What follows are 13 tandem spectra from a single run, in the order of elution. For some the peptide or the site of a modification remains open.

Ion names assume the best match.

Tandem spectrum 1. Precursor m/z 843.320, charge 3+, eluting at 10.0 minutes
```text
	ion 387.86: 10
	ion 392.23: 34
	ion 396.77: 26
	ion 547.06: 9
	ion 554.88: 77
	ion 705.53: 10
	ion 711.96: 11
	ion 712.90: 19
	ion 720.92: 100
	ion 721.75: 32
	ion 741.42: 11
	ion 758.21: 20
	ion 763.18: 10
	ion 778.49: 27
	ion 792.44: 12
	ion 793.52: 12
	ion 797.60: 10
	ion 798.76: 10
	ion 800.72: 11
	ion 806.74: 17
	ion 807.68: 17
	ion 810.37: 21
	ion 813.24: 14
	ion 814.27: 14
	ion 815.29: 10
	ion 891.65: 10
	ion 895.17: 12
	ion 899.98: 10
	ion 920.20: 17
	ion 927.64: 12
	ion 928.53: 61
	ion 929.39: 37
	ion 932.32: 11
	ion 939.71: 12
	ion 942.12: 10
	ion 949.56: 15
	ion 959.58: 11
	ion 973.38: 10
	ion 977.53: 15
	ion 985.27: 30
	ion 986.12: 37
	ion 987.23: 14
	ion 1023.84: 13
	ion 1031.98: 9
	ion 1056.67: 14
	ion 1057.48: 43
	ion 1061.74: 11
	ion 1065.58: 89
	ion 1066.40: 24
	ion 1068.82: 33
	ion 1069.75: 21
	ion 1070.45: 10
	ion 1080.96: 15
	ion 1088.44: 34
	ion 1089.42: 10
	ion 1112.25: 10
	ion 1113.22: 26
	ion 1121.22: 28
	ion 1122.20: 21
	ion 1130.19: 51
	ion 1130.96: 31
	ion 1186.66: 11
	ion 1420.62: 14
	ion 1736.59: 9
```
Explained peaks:
y3 +C[+57.0215]GR: 392.23
y6 +ERD: 792.44
y6++: 396.77
y9++ +NSD: 554.88
y12++ +C[+57.0215]GD: 720.92
y13++ +D: 778.49
y15++ +EN: 899.98
y16++ +G: 928.53
y17++ +N: 985.27
y18++ +C[+57.0215]: 1065.58
y19++ +E: 1130.19
y20++ +L: 1186.66
b8: 973.38
b9 +D: 1088.44
b12 +C[+57.0215]GD: 1420.62
b15 +NSD: 1736.59
b18++ +ERD: 1068.82
b9-H2O: 1070.45
b9 iso1: 1089.42
Best candidate: [+27.9949]-KLEC[+57.0215]NGENDC[+57.0215]GDNSDERDC[+57.0215]GR (confidence 85%) / another sequence or form (confidence 15%)
Theoretical neutral mass: 2526.9394 Da | Cleavages seen: 11 of 20

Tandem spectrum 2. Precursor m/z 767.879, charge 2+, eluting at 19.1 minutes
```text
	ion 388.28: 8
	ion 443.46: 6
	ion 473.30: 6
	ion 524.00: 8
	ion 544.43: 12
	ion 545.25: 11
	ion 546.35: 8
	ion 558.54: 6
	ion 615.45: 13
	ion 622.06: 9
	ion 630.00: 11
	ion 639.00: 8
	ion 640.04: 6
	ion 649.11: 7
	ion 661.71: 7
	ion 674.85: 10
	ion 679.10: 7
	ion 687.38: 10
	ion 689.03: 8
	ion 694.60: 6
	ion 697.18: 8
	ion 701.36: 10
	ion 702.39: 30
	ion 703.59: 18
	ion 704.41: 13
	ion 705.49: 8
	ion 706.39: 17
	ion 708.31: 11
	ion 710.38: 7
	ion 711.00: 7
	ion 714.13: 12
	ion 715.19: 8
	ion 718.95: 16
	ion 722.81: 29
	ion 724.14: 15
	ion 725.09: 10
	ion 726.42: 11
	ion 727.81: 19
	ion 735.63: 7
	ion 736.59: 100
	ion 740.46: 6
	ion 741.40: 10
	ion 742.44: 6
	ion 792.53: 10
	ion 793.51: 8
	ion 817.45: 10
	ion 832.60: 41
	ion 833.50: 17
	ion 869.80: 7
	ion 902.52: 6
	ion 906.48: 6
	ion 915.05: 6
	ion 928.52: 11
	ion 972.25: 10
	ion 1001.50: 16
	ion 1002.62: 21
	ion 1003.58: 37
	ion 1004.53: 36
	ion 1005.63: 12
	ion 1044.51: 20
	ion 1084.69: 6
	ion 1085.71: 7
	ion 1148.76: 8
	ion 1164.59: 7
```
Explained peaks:
y6: 702.39
y7 +D: 817.45
y10++ +AVQ: 558.54
y8-NH3: 928.52
b8-NH3: 701.36
a10: 902.52
y9 or b11: 1044.51
Best candidate: SGGAFAVQDPNDKTK (confidence 75%) / another sequence or form (confidence 25%)

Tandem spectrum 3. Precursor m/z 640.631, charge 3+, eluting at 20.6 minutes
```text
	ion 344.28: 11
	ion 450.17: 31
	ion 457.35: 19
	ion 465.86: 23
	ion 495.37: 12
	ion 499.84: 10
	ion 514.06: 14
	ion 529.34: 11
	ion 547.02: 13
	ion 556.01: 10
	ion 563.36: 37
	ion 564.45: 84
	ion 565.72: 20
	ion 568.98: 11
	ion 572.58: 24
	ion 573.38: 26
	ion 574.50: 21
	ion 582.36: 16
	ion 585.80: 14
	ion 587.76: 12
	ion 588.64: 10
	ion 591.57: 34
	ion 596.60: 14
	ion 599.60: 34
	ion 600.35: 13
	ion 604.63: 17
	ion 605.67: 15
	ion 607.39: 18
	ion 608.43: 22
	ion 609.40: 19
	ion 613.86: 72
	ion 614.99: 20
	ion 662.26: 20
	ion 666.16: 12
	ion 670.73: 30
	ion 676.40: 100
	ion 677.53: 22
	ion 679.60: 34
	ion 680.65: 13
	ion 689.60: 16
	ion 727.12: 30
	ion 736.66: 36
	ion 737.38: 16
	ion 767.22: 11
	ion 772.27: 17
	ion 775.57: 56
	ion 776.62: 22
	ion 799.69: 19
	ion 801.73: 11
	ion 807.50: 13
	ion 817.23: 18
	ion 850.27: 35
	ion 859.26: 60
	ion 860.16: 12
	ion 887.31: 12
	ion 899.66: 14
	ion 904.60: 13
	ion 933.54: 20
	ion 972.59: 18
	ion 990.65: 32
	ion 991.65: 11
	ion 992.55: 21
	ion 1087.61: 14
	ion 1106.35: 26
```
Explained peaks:
y4: 450.17
y5 +L: 563.36
y6 +I: 676.40
y7 +V: 775.57
y9 +GT: 933.54
y10 +G: 990.65
b5++: 344.28
b7++ +QN[+0.9840]: 465.86
b12++: 679.60
b14++ +LM: 801.73
b15++ +D: 859.26
b10-H2O++: 564.45
b11-H2O++: 613.86
b13-H2O++: 727.12
b10++ or b15+++: 573.38
y6 iso1: 677.53
y7 iso1: 776.62
y10 iso1: 991.65
Best candidate: KC[+57.0215]HTC[+57.0215]QN[+0.9840]GGTVILMDGK (confidence 90%) / KC[+57.0215]HTC[+57.0215]Q[+0.9840]NGGTVILMDGK (confidence 5%)
Theoretical neutral mass: 1918.8699 Da | Cleavages seen: 9 of 16

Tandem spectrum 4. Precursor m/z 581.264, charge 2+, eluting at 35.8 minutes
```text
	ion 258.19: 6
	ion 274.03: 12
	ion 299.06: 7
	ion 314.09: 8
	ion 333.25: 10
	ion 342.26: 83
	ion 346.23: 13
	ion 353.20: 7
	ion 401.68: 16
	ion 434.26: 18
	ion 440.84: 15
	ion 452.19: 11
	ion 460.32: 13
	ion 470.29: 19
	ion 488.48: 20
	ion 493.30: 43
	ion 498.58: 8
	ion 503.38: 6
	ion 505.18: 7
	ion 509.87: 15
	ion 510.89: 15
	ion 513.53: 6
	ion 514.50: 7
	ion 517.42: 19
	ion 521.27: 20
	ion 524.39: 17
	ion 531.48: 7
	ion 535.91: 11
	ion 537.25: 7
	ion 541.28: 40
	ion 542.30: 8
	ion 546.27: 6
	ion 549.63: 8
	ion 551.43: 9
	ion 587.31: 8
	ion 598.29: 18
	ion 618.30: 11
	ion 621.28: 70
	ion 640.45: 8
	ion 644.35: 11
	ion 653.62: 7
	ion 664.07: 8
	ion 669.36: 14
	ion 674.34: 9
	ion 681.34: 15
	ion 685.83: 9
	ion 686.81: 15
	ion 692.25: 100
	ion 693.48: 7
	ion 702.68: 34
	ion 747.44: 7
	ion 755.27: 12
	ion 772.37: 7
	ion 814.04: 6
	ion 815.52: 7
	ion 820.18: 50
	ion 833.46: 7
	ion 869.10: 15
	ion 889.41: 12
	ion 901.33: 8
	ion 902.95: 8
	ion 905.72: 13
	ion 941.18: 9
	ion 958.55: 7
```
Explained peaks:
y3 +EGK: 333.25
y4 +C[+57.0215]: 493.30
y6 +GA: 621.28
y7 +A: 692.25
y8 +Q: 820.18
y9++ +V: 460.32
b3 +[+27.9949]-VDV: 342.26
b4 +Q: 470.29
b5 +A: 541.28
b6 +G: 598.29
b7 +A: 669.36
b9 +C[+57.0215]E: 958.55
y5-H2O: 546.27
y7-H2O: 674.34
b4-H2O: 452.19
a3: 314.09
b5 iso1: 542.30
Best candidate: [+27.9949]-VDVQAGAC[+57.0215]EGK (confidence 90%)
Theoretical neutral mass: 1160.5132 Da | Cleavages seen: 8 of 10

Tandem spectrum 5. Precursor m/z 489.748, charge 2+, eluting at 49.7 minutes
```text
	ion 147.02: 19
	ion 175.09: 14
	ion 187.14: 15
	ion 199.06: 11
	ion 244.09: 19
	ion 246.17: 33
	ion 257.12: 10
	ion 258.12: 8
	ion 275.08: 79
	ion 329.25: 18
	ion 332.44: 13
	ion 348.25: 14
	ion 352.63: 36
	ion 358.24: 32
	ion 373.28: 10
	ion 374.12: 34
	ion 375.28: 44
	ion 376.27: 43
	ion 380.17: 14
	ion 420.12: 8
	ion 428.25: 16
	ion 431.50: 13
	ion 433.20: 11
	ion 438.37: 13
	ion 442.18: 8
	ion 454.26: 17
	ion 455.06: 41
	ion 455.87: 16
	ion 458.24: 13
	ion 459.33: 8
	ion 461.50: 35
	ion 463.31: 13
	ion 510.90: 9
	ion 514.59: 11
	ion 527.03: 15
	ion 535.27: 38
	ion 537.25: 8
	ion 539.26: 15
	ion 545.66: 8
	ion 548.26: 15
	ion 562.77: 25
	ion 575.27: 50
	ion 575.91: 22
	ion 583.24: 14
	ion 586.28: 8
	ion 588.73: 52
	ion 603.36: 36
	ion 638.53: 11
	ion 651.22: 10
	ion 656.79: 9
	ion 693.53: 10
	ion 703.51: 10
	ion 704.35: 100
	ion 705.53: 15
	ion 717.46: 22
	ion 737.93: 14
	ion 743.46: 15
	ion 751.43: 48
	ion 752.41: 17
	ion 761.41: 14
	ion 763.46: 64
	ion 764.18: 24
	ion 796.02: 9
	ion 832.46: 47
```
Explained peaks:
y1 +K: 147.02
y6: 603.36
y7 +T: 704.35
y7++: 352.63
b5: 575.27
b7 +EG: 761.41
b8 +A: 832.46
y5-NH3: 458.24
y6-NH3: 586.28
b3-H2O: 358.24
a3: 348.25
b2-H2O or y3-H2O: 257.12
y3 or b2: 275.08
y7 iso1: 705.53
Best candidate: [+27.9949]-FVTQAEGAK (confidence 90%)
Theoretical neutral mass: 977.4818 Da | Cleavages seen: 5 of 8

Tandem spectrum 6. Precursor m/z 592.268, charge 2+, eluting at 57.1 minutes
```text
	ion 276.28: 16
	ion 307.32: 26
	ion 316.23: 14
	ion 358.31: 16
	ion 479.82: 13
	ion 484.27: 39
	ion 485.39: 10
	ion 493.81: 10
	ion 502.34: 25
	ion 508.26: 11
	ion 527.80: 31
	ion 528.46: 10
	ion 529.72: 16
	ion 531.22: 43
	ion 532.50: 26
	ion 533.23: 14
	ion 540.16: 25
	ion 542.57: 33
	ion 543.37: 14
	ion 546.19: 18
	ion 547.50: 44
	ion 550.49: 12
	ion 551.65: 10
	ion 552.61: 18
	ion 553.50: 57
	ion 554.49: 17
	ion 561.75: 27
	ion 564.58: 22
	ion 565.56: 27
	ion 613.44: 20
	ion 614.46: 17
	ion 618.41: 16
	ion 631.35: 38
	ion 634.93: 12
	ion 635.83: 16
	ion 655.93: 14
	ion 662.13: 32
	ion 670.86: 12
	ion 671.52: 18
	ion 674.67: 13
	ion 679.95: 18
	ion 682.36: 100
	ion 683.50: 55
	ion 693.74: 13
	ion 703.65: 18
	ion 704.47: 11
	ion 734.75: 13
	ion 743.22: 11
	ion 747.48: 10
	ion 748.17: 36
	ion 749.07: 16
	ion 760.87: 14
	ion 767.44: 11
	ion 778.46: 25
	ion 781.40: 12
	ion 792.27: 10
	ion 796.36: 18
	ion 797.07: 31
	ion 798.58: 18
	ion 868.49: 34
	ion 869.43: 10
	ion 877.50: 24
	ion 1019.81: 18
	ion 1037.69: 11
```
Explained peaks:
y2 +C[+57.0215]K: 307.32
y4 +FV: 553.50
y5 +E: 682.36
y6 +V: 781.40
y7 +S: 868.49
y9++ +GE: 527.80
b3 +[+27.9949]-TGE: 316.23
b5 +SV: 502.34
b6 +E: 631.35
b7 +F: 778.46
b8 +V: 877.50
b5-H2O: 484.27
b6-H2O: 613.44
b5-H2O iso1: 485.39
y4 iso1: 554.49
y5 iso1: 683.50
y7 iso1: 869.43
Best candidate: [+27.9949]-TGESVEFVC[+57.0215]K (confidence 90%)
Theoretical neutral mass: 1182.5227 Da | Cleavages seen: 7 of 9

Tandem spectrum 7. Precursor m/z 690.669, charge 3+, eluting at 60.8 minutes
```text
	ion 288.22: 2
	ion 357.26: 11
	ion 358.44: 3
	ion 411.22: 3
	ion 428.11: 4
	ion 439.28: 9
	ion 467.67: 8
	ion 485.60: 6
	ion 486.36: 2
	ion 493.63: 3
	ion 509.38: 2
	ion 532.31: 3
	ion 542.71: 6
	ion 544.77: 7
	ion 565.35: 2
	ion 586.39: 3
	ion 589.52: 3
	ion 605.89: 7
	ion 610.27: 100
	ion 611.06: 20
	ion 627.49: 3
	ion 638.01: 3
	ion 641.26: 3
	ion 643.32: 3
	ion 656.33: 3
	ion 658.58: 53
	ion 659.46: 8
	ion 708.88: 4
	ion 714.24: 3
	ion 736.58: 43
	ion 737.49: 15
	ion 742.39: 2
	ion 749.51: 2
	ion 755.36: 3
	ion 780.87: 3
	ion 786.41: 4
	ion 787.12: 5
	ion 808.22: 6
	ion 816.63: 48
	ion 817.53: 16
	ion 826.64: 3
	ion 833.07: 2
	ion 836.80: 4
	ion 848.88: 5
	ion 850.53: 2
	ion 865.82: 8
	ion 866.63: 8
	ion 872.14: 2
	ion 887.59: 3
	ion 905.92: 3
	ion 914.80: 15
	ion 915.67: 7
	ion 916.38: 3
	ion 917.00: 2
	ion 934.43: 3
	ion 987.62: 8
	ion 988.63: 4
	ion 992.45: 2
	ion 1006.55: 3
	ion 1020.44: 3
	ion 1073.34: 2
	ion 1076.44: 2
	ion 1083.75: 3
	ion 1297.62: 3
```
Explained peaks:
y7++: 467.67
y10++ +PRE: 658.58
y12++ +GV: 736.58
y13++ +C[+57.0215]: 816.63
y14++ +V: 865.82
y15++ +P: 914.80
b4: 439.28
b6 +C[+57.0215]G: 656.33
b7 +V: 755.36
y9++ or y15+++: 610.27
Best candidate: C[+39.9949]VPVC[+57.0215]GVPREPFEEKQR (confidence 70%) / another sequence or form (confidence 30%)

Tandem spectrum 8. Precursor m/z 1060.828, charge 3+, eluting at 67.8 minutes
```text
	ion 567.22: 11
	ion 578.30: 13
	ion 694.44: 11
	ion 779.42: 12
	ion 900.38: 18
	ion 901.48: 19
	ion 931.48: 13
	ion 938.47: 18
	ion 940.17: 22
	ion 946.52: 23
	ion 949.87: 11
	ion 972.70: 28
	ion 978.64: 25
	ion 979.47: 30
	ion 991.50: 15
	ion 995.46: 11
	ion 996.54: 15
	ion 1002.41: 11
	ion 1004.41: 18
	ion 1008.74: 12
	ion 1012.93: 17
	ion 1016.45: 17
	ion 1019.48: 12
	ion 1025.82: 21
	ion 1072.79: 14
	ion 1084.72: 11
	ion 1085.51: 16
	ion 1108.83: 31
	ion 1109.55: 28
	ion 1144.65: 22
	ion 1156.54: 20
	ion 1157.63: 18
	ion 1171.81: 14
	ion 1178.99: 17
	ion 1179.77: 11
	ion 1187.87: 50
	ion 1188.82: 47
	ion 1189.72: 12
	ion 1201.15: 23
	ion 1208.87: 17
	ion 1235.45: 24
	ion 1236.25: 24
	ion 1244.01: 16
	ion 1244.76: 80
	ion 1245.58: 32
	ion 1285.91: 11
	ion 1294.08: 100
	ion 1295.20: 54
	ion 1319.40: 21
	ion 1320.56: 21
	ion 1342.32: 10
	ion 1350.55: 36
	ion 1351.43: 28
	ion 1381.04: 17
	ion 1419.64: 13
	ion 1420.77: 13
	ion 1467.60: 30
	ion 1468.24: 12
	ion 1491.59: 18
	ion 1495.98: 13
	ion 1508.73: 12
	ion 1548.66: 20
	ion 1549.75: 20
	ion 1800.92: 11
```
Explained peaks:
y7: 938.47
y8 +F: 1085.51
y9 +A: 1156.54
y10 +Y: 1319.40
y12 +AT: 1491.59
y13 +G: 1548.66
y15++ +NH: 900.38
y19++: 1108.83
y21++ +SA: 1187.87
y22++ +L: 1244.01
y23++ +V: 1294.08
y24++ +L: 1350.55
y26++ +PH: 1467.60
y26+++: 978.64
b6: 694.44
b18++: 931.48
b19++ +Y: 1012.93
b24++: 1244.76
a7: 779.42
y10 iso1: 1320.56
y13 iso1: 1549.75
Best candidate: C[+57.0215]SPHLVLSALTSDNHGATYAFSGTHYW[+31.9898]R (confidence 80%) / another sequence or form (confidence 20%)

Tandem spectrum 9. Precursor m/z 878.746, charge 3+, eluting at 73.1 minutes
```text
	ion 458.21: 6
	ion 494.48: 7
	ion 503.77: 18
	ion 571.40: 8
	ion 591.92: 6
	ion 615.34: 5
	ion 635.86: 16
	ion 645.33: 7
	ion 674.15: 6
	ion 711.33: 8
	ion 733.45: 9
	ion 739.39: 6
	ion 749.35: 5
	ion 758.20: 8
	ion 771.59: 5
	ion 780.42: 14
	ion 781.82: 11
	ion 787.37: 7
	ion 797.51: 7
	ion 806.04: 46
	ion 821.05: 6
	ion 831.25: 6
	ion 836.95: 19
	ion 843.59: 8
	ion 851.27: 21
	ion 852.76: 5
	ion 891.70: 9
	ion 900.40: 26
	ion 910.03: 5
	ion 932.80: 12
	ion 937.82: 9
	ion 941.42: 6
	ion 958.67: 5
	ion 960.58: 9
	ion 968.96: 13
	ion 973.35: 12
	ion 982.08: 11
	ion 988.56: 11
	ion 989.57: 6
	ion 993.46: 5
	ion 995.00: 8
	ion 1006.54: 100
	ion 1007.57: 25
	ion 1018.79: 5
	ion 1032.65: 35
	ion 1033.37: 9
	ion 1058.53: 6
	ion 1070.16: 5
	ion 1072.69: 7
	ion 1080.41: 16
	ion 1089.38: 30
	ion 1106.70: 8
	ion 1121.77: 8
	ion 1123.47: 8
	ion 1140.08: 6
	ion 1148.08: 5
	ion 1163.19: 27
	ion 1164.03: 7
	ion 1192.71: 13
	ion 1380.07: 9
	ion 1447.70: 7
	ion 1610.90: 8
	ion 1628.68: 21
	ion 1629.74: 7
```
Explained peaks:
y4: 494.48
y7 +GTQ: 780.42
y9 +PE: 1006.54
y9++: 503.77
y11++ +TY: 635.86
y15++: 910.03
y17++ +GS: 982.08
y18++ +T: 1032.65
y19++ +L: 1089.38
b4: 458.21
b5 +L: 571.40
b13++: 733.45
b14 +Y: 1628.68
b20++: 1106.70
b21++ +I: 1163.19
y9-H2O: 988.56
b7-H2O: 711.33
b13-H2O: 1447.70
b14-H2O++: 806.04
y9 iso1: 1007.57
b14 iso1: 1629.74
Best candidate: NTEILTGSW[+31.9898]SDQTYPEGTQAIYK (confidence 35%) / another sequence or form (confidence 65%)

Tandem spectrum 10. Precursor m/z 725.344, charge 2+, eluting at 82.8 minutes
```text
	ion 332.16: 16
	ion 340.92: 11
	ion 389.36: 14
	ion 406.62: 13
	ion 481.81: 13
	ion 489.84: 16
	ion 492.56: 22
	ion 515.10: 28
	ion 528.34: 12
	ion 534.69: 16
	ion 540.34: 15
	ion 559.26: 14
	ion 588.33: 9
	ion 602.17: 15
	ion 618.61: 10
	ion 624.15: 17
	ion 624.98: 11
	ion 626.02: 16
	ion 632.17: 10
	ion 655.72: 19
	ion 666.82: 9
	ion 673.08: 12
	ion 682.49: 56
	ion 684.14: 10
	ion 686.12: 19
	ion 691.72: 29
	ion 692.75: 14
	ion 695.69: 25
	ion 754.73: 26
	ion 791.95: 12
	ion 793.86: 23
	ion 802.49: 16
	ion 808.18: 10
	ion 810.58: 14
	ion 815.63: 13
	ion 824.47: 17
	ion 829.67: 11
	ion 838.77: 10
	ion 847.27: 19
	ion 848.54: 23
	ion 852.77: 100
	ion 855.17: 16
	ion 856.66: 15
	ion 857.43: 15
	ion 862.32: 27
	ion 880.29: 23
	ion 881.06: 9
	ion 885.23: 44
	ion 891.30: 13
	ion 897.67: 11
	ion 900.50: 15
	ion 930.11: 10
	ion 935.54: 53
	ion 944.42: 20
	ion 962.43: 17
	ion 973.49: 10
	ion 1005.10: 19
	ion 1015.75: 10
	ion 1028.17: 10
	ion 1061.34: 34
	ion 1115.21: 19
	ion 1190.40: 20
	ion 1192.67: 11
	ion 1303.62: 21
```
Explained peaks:
y3 +ELK: 389.36
y7: 848.54
y8 +S: 935.54
b4: 515.10
b5 +S: 602.17
b8 +C[+57.0215]TV: 962.43
b9 +V: 1061.34
b11 +EL: 1303.62
b8-H2O: 944.42
Best candidate: [+27.9949]-DEELSC[+57.0215]TVVELK (confidence 85%) / another sequence or form (confidence 15%)
Theoretical neutral mass: 1448.6705 Da | Cleavages seen: 5 of 11

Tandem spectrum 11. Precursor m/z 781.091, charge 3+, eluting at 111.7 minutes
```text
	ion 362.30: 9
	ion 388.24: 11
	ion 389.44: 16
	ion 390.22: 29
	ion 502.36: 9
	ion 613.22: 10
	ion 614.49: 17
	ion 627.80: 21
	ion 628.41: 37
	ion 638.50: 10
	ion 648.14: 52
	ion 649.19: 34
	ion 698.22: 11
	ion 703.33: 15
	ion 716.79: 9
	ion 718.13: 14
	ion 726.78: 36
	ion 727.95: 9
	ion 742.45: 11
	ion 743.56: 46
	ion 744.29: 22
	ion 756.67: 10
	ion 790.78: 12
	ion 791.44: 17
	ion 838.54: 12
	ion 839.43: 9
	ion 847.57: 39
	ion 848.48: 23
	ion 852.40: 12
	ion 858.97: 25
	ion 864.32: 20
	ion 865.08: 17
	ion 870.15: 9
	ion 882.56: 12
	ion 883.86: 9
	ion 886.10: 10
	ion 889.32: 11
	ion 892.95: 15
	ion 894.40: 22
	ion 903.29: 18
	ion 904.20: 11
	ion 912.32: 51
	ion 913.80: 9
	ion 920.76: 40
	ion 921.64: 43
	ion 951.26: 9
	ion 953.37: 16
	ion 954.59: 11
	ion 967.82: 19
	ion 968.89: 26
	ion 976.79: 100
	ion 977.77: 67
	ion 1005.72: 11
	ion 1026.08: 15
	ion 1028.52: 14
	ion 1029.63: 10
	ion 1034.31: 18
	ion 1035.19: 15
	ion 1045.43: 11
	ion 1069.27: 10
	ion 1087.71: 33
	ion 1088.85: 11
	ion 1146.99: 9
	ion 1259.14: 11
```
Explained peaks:
y3 +LQK: 388.24
y5 +IL: 614.49
y6 +E: 743.56
y9 +GDL: 1028.52
y11++ +PE: 627.80
y13++ +PT: 726.78
y15++ +LK: 847.57
y16++ +E: 912.32
y17++ +E: 976.79
y18++ +V: 1026.08
b3 +[+27.9949]-VYV: 390.22
b5 +EE: 648.14
b7 +LK: 889.32
b9 +PT: 1087.71
b15++: 864.32
b16++ +I: 920.76
b18++ +LL: 1034.31
a3: 362.30
y7-H2O or y15-H2O++: 838.54
y9 iso1: 1029.63
b9 iso1: 1088.85
Best candidate: [+27.9949]-VYVEELKPTPEGDLEILLQK (confidence 80%) / another sequence or form (confidence 20%)

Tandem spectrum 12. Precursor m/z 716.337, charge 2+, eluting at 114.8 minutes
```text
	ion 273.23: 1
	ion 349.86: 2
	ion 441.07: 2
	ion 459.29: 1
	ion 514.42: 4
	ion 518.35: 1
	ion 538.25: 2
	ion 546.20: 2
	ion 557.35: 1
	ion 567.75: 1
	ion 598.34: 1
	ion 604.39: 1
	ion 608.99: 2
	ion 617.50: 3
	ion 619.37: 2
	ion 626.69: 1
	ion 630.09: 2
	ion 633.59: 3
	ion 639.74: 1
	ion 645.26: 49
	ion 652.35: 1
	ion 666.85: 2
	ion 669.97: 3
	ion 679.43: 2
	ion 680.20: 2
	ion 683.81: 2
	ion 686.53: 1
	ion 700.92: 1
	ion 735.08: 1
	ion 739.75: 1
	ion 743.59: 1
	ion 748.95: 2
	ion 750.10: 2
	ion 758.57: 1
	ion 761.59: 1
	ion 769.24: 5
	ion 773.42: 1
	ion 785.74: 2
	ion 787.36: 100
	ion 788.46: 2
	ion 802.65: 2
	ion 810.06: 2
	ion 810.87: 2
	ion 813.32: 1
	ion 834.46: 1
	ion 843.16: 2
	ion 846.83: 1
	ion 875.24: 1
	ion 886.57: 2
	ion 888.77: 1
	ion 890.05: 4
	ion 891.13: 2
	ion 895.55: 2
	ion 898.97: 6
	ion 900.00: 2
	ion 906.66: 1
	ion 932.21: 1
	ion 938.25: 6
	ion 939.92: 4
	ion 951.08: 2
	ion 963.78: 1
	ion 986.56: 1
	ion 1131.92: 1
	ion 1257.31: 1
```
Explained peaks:
y7: 787.36
b5: 645.26
y7-H2O: 769.24
a5: 617.50
y7 iso1: 788.46
Best candidate: MDWLVPATC[+57.0215]EPI (confidence 40%) / another sequence or form (confidence 60%)

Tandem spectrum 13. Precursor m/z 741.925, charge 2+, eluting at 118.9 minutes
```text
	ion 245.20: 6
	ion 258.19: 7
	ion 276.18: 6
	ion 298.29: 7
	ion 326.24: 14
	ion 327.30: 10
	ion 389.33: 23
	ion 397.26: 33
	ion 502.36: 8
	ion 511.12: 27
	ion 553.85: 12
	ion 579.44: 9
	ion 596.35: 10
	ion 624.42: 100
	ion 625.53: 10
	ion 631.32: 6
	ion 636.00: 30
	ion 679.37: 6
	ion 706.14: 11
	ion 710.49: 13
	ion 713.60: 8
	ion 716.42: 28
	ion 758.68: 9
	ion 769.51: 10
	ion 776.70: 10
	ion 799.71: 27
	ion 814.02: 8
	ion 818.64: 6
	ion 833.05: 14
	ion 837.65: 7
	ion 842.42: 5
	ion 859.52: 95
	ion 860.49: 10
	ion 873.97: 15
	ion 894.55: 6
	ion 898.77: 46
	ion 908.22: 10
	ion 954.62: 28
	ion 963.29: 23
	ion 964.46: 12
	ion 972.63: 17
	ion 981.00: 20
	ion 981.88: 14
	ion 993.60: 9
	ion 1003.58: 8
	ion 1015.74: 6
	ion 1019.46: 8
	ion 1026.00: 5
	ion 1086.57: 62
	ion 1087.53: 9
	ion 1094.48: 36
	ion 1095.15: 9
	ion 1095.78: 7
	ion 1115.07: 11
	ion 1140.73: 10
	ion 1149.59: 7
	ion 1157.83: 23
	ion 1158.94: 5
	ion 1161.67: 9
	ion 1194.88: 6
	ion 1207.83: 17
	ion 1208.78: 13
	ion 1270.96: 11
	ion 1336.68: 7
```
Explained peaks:
y2 +EK: 276.18
y3 +I: 389.33
y4 +I: 502.36
y5 +E: 631.32
y7 +ID: 859.52
y8 +I: 972.63
y9 +N: 1086.57
y10 +A: 1157.83
y10++: 579.44
y11 +I: 1270.96
y11++: 636.00
b3 +[+27.9949]-IAI: 326.24
b4 +A: 397.26
b5 +N: 511.12
b6 +I: 624.42
b10: 1094.48
b11 +I: 1207.83
b12 +E: 1336.68
y2-H2O: 258.19
y7-NH3: 842.42
y8-H2O: 954.62
y10-NH3: 1140.73
a3: 298.29
b6 iso1: 625.53
y7 iso1: 860.49
y9 iso1: 1087.53
y10 iso1: 1158.94
b11 iso1: 1208.78
Best candidate: [+27.9949]-IAIANIIDEIIEK (confidence 90%)
Theoretical neutral mass: 1481.8341 Da | Cleavages seen: 10 of 12

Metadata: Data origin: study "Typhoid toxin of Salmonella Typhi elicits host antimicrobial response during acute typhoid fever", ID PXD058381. The origin of the sample is Homo sapiens. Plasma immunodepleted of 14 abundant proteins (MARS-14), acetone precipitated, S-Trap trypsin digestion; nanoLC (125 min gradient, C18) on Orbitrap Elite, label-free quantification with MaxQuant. Sample details: material: blood plasma, immunodepleted of 14 abundant proteins. Proteins were cut into peptides with trypsin. Fragmentation: CID; instrument: LTQ Orbitrap Elite. Fragments were measured at unit resolution, so match them within 0.5 m/z.